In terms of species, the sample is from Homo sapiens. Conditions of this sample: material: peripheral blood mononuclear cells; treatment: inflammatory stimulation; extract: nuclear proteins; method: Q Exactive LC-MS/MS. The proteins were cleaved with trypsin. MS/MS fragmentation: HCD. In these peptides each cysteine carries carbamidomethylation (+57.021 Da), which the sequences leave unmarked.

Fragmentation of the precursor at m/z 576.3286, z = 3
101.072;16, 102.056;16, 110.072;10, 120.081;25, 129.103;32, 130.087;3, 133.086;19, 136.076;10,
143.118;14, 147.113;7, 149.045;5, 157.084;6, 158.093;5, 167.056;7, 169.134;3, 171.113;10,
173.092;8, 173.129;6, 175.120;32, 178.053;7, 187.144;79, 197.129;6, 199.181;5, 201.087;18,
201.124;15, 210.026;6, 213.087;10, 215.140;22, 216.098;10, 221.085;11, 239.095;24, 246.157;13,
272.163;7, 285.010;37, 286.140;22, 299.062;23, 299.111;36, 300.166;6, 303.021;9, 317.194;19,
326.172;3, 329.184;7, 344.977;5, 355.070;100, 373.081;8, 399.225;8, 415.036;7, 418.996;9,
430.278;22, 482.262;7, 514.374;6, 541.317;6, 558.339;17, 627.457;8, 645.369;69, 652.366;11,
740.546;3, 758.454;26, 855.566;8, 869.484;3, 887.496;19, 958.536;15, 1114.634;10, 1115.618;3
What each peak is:
mz,ion
175.120,y1 +R
246.157,y2 +A
317.194,y3 +A
430.278,y4 +L
558.339,y5 +Q
645.369,y6 +S
758.454,y7 +I
887.496,y8 +E
958.536,y9 +A
1114.634,y11 +GV
215.140,b2 +TI
272.163,b3 +G
158.093,y1-17
300.166,y3-17
541.317,y5-17
869.484,y8-18
197.129,b2-18
482.262,b5-18
652.366,b7-18
187.144,a2
286.140,int. GLD
329.184,int. ISQ
399.225,int. IGLD
101.072,immonium Q
102.056,immonium E
Possible peptides: {"TIGLDIGVAEISQLAAR": "99%"}
Mass error: +0.9 ppm
Source protein: Zinc finger protein 318 (ZNF318, Q5VUA4)
Order not shown by the fragments: T1-I2, L4-I6, G7-V8